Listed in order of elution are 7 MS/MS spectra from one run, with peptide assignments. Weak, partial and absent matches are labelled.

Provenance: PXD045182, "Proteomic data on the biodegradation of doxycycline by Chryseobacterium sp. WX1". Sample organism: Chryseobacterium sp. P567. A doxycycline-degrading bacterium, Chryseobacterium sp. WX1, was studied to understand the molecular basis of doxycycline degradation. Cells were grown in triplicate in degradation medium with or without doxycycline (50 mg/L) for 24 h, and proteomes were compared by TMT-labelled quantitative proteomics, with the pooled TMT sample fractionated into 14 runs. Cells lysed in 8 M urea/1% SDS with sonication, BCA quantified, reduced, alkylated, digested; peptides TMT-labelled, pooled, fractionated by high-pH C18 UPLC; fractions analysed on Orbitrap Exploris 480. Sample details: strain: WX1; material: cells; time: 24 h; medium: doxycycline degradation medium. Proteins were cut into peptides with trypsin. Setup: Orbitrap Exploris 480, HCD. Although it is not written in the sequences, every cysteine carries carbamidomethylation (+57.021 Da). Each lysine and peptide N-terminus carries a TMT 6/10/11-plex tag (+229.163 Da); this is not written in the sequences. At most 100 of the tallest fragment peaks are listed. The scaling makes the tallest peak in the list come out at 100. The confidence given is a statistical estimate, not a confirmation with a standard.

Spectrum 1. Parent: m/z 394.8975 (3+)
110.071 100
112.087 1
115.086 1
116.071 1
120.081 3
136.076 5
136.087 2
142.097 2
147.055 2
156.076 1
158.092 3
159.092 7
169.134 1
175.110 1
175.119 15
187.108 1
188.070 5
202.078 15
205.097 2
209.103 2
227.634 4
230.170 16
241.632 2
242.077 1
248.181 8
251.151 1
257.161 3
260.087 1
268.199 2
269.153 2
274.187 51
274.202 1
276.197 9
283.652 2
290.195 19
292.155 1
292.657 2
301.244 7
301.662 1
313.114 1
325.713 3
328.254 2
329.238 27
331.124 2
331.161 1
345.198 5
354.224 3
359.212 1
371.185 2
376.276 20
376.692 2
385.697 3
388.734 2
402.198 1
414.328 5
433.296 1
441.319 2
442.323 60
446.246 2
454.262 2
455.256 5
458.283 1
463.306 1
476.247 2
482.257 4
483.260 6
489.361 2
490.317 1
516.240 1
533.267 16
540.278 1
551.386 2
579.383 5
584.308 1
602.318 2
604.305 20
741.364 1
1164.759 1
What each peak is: 175.12 (y1 +R); 274.19 (y2 +V); 476.25 (y4 +SD); 533.27 (y5 +G); 604.31 (y6 +A); 741.36 (y7 +H); 371.19 (y7++); 329.24 (b1 +V); 442.32 (b2 +L); 579.38 (b3 +H); 290.20 (b3++); 325.71 (b4++ +A); 354.22 (b5++ +G); 455.26 (b7++ +SD); 158.09 (y1-NH3); 257.16 (y2-NH3); 516.24 (y5-NH3); 388.73 (b6-H2O++); 446.25 (b7-H2O++); 301.24 (a1); 414.33 (a2); 551.39 (a3); 209.10 (int HA); 242.08 (int GSD-H2O); 251.15 (int LH); 260.09 (int GSD); 331.12 (int AGSD); 110.07 (imm H); 112.09 (imm R-NH3); 230.17 (whole tag)
ID: VLHAGSDVR
How sure: 99%
Other contenders: none

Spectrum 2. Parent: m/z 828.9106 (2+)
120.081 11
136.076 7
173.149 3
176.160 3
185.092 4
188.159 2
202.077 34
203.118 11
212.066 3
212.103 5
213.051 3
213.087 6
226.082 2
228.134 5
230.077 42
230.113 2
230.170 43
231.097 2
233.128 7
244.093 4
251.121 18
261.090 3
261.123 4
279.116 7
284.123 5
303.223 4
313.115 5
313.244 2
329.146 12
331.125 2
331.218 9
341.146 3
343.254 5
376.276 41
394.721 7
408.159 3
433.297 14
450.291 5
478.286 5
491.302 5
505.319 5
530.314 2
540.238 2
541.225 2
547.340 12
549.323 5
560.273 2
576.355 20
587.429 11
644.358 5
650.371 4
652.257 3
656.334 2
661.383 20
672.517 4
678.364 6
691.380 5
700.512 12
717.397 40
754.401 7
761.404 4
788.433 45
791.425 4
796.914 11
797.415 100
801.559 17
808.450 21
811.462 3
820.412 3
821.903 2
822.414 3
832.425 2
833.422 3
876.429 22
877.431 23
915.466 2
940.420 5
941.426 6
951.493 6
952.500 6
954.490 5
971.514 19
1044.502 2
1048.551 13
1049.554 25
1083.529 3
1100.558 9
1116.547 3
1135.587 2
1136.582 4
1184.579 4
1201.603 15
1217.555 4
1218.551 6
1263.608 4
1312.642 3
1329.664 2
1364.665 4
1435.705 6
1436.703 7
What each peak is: 376.28 (y1 +K); 491.30 (y2 +D); 717.40 (y4 +PE); 832.43 (y5 +D); 331.22 (b1 +T); 478.29 (b2 +F); 549.32 (b3 +A); 678.36 (b4 +E); 940.42 (b6 +M(ox)D); 915.47 (y6-CH4SO); 1044.50 (y7-CH4SO); 761.40 (b5-CH4SO); 876.43 (b6-CH4SO); 1217.56 (b9-CH4SO); 303.22 (a1); 450.29 (a2); 650.37 (a4); 796.91 (parent-CH4SO++); 120.08 (imm F); 230.17 (whole tag); 877.43 (b6-CH4SO 13C); 1218.55 (b9-CH4SO 13C)
ID: TFAEM(ox)DPEDK
How sure: 90%
Other contenders: none

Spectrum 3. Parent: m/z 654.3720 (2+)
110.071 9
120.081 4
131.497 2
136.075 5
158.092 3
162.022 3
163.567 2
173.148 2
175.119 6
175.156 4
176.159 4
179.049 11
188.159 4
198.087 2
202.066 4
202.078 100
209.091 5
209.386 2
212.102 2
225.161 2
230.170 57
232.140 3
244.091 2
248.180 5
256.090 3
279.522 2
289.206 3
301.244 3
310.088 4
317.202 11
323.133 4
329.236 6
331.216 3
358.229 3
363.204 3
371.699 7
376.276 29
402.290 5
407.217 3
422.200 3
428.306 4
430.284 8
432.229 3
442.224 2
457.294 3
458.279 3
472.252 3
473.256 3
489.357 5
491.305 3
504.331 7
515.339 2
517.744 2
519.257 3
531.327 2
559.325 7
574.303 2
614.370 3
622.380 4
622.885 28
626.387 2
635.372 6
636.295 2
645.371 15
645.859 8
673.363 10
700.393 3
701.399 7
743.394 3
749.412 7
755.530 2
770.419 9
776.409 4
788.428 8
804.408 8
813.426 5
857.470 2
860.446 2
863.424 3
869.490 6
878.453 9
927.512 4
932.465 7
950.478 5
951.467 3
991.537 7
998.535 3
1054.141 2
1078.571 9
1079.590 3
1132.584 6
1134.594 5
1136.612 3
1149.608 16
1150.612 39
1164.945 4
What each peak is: 376.28 (y1 +K); 504.33 (y2 +Q); 635.37 (y3 +M); 749.41 (y4 +N); 878.45 (y5 +E); 991.54 (y6 +I); 317.20 (b1 +S); 430.28 (b2 +I); 559.33 (b3 +E); 673.36 (b4 +N); 804.41 (b5 +M); 932.47 (b6 +Q); 860.45 (y5-H2O); 289.21 (a1); 402.29 (a2); 531.33 (a3); 645.37 (a4); 776.41 (a5); 645.86 (parent-NH3++); 230.17 (whole tag)
ID: SIENMQK
How sure: 99%
Other contenders: none

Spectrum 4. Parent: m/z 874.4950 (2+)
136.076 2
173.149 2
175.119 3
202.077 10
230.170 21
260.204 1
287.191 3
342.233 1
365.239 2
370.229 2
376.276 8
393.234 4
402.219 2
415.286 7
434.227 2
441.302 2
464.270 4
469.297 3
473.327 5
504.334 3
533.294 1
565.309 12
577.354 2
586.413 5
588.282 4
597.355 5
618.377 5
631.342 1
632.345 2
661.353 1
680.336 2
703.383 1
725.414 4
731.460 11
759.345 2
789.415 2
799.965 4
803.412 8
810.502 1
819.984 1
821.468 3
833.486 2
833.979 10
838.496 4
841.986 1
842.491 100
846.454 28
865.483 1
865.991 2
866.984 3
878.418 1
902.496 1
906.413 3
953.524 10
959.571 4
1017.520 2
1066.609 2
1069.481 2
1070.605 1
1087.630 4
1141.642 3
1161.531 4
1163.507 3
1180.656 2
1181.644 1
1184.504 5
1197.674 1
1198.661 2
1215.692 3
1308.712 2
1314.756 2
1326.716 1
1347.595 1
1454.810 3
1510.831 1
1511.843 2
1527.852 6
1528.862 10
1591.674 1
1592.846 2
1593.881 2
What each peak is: 376.28 (y1 +K); 504.33 (y2 +Q); 618.38 (y3 +N); 731.46 (y4 +L); 959.57 (y6 +ID); 1087.63 (y7 +Q); 1215.69 (y8 +Q); 1314.76 (y9 +V); 287.19 (b1 +G); 434.23 (b2 +M(ox)); 533.29 (b3 +V); 661.35 (b4 +Q); 789.42 (b5 +Q); 902.50 (b6 +I); 1017.52 (b7 +D); 1070.61 (y7-NH3); 1197.67 (y8-H2O); 1198.66 (y8-NH3); 370.23 (b2-CH4SO); 469.30 (b3-CH4SO); 597.36 (b4-CH4SO); 725.41 (b5-CH4SO); 838.50 (b6-CH4SO); 953.52 (b7-CH4SO); 1066.61 (b8-CH4SO); 1180.66 (b9-CH4SO); 1308.71 (b10-CH4SO); 842.49 (parent-CH4SO++); 865.48 (parent-H2O++); 230.17 (whole tag); 865.99 (parent-H2O++ 13C)
ID: GM(ox)VQQIDLNQK
How sure: 90%
Other contenders: none

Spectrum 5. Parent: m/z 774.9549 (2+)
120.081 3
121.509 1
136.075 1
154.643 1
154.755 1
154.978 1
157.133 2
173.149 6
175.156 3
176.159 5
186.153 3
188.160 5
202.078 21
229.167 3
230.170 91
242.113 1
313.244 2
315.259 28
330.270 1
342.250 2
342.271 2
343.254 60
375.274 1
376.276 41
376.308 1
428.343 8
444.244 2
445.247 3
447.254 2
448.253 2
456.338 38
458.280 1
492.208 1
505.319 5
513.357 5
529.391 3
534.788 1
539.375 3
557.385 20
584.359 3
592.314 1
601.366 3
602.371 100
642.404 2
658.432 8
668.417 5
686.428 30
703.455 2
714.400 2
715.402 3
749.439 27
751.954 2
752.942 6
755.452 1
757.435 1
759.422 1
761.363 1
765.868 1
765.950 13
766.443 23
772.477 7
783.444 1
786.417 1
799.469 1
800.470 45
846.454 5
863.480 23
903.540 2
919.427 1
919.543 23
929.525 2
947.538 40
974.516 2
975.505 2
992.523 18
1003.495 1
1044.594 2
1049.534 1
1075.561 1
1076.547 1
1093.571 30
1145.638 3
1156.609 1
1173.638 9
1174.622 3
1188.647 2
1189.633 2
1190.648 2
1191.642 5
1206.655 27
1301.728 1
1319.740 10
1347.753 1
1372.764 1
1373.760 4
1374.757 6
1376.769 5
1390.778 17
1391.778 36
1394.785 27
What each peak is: 376.28 (y1 +K); 505.32 (y2 +E); 602.37 (y3 +P); 749.44 (y4 +F); 863.48 (y5 +N); 992.52 (y6 +E); 1093.57 (y7 +T); 1206.66 (y8 +L); 343.25 (b1 +L); 456.34 (b2 +L); 557.39 (b3 +T); 686.43 (b4 +E); 800.47 (b5 +N); 947.54 (b6 +F); 1044.59 (b7 +P); 1173.64 (b8 +E); 584.36 (y3-H2O); 846.45 (y5-NH3); 974.52 (y6-H2O); 975.51 (y6-NH3); 1075.56 (y7-H2O); 1076.55 (y7-NH3); 1188.65 (y8-H2O); 1189.63 (y8-NH3); 539.38 (b3-H2O); 668.42 (b4-H2O); 783.44 (b5-NH3); 929.53 (b6-H2O); 1156.61 (b8-NH3); 315.26 (a1); 428.34 (a2); 529.39 (a3); 658.43 (a4); 772.48 (a5); 919.54 (a6); 1145.64 (a8); 765.95 (parent-H2O++); 766.44 (parent-NH3++); 492.21 (int TENF); 120.08 (imm F); 230.17 (whole tag)
ID: LLTENFPEK
How sure: 99%
Other contenders: none

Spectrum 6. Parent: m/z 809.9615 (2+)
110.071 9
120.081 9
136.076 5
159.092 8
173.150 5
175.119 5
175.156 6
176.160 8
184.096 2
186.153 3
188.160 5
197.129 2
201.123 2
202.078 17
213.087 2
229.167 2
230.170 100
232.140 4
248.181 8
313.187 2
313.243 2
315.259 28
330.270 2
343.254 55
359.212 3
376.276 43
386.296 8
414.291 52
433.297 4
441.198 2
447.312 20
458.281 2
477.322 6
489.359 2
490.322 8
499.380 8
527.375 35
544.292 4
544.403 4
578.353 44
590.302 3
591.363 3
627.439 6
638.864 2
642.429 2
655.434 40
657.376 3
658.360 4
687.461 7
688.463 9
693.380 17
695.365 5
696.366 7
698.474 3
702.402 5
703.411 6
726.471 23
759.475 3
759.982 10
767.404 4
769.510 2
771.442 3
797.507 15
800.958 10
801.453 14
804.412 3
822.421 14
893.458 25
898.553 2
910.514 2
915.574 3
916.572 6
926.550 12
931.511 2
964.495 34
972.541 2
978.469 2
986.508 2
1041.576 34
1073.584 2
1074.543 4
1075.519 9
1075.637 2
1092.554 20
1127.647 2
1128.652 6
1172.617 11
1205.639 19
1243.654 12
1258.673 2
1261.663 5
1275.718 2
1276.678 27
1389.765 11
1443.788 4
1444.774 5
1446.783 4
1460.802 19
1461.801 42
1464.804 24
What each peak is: 376.28 (y1 +K); 447.31 (y2 +A); 578.35 (y3 +M); 693.38 (y4 +D); 822.42 (y5 +E); 893.46 (y6 +A); 964.50 (y7 +A); 1092.55 (y8 +Q); 1205.64 (y9 +I); 1276.68 (y10 +A); 343.25 (b1 +L); 414.29 (b2 +A); 527.38 (b3 +I); 655.43 (b4 +Q); 726.47 (b5 +A); 797.51 (b6 +A); 926.55 (b7 +E); 1041.58 (b8 +D); 1172.62 (b9 +M); 1243.65 (b10 +A); 804.41 (y5-H2O); 1074.54 (y8-H2O); 1075.52 (y8-NH3); 1258.67 (y10-H2O); 315.26 (a1); 386.30 (a2); 499.38 (a3); 627.44 (a4); 698.47 (a5); 769.51 (a6); 898.55 (a7); 800.96 (parent-H2O++); 801.45 (parent-NH3++); 313.19 (int AIQ); 230.17 (whole tag)
ID: LAIQAAEDMAK
How sure: 50%
Other contenders: LALQAAEDMAK (50%)

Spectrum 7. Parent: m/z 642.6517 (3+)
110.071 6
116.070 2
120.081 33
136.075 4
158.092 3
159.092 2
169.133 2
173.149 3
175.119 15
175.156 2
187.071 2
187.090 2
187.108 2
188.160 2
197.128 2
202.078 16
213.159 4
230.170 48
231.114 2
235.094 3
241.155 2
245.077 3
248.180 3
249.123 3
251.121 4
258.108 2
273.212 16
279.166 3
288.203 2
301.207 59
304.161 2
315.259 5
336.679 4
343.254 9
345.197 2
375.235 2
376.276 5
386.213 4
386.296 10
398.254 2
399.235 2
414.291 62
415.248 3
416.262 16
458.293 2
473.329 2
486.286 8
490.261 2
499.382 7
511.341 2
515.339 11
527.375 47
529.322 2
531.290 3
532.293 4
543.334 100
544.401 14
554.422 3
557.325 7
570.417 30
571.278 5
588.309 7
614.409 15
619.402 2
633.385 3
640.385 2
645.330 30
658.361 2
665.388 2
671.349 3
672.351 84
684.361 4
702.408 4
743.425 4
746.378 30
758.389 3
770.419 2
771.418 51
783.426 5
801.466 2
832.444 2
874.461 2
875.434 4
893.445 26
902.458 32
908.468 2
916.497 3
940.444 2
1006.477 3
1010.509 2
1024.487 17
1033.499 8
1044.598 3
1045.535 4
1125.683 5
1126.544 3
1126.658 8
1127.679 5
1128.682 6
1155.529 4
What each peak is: 175.12 (y1 +R); 288.20 (y2 +L); 416.26 (y3 +Q); 531.29 (y4 +D); 588.31 (y5 +G); 645.33 (y6 +G); 746.38 (y7 +T); 893.45 (y8 +F); 1024.49 (y9 +M); 1155.53 (y10 +M); 301.21 (b1 +A); 415.25 (b2 +N); 486.29 (b3 +A); 557.33 (b4 +A); 672.35 (b5 +D); 771.42 (b6 +V); 902.46 (b7 +M); 1033.50 (b8 +M); 158.09 (y1-NH3); 398.25 (y3-H2O); 399.24 (y3-NH3); 571.28 (y5-NH3); 875.43 (y8-H2O); 1006.48 (y9-H2O); 273.21 (a1); 458.29 (a3); 743.43 (a6); 874.46 (a7); 187.07 (int AD); 231.11 (int VM); 249.12 (int FT); 258.11 (int AAD); 120.08 (imm F); 230.17 (whole tag)
ID: ANAADVMMFTGGDQLR
How sure: 99%
Other contenders: none